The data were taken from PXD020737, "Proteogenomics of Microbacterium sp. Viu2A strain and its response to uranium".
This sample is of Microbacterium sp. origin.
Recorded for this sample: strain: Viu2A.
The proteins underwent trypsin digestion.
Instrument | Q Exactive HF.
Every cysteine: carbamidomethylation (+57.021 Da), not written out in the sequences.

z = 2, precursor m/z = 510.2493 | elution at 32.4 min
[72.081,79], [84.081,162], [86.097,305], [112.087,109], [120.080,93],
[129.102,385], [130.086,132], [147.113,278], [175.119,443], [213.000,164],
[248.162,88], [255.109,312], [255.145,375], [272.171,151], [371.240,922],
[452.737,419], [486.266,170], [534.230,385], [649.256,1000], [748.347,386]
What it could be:
- DRFDDVPR (99%)
Error: +0.8 ppm; Bonds covered: 5 of 7; Residues the ladder does not order: R2-D4
Fragment matches: [(72.081, "immonium V"), (112.087, "immonium R-NH3"), (120.080, "immonium F"), (175.119, "y1"), (255.109, "b2-NH3"), (255.145, "y2-NH3"), (272.171, "y2"), (371.240, "y3"), (452.737, "y7 2+"), (486.266, "y4"), (534.230, "b4"), (649.256, "b5")]